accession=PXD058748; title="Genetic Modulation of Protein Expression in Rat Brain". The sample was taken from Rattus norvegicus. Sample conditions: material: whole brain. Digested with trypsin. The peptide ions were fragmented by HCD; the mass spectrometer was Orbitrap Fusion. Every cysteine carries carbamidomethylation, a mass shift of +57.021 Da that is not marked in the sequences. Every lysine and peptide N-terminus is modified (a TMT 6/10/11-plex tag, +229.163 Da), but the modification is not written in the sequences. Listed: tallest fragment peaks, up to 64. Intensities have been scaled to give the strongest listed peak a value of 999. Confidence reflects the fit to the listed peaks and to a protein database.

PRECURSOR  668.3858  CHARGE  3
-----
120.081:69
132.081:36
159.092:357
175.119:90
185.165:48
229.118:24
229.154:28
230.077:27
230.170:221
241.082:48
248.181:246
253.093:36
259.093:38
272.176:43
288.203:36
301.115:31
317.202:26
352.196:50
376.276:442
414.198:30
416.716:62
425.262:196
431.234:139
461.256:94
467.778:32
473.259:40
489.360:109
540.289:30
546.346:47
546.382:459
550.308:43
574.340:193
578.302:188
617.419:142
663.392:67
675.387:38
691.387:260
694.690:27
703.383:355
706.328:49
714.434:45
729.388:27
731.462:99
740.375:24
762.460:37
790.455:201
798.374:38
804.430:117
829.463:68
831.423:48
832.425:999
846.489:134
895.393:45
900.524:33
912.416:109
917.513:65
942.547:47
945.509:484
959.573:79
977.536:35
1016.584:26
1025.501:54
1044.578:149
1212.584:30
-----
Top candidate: SGSLEELVLDNAGLK
ID confidence: 99%
Could also be: n/a
Mods: only the fixed ones
Molecular formula: C82[13C]8H153N19[15N]2O29
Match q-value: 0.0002
Measured neutral mass: 2002.136 Da
Stretches of unproven order: G2-S3
Peak identities: b6 at 832.425 | b7 at 945.509 | y3 at 546.382 | y1 at 376.276 | b5 at 703.383 | whole tag at 230.170 | b4 at 574.340 | b8 at 1044.578 | y4 at 617.419 | y6 at 846.489 | a6 at 804.430 | y2 at 489.360 | y5 at 731.462 | b3 at 461.256 | y7 at 959.573 | y6-NH3 at 829.463 | a7 at 917.513 | int(EE-H2O) at 241.082 | y7-NH3 at 942.547 | a4 at 546.346 | y5-NH3 at 714.434 | a5 at 675.387 | int(EE) at 259.093 | int(DNA) at 301.115 | int(LDNA) at 414.198 | int(DN) at 230.077 | b1 at 317.202 | a8 at 1016.584 | int(LD) at 229.118